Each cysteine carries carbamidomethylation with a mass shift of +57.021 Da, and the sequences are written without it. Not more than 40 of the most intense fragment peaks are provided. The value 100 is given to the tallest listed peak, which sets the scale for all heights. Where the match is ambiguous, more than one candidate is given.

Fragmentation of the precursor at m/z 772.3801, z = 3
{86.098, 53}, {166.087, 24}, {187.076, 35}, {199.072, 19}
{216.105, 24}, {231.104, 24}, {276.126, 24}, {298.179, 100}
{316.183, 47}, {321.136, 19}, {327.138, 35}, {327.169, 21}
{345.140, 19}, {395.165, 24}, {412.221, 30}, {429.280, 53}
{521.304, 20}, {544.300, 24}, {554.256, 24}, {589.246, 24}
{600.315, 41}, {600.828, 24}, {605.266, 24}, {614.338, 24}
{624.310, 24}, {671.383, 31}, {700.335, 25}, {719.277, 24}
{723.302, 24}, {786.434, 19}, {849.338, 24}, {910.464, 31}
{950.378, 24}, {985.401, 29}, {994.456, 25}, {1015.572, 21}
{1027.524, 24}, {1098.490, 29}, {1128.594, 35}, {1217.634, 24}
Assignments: 166.09: y1 +F, 985.40: y9, 1098.49: y10 +L, 316.18: b3 +TTI, 671.38: b7, 1217.63: b13, 298.18: b3-H2O, 1027.52: b11-H2O, 1128.59: b12-H2O, 345.14: ESQ internal, 86.10: Imm-L/I
Possible peptides: {"TTIIQGGTSSVTALTGSTEESQF": 0.60}

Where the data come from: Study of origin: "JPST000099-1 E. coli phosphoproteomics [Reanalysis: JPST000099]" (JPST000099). Material from Escherichia coli was analysed. Digestion enzyme: trypsin. The mass spectrometer was TripleTOF 5600.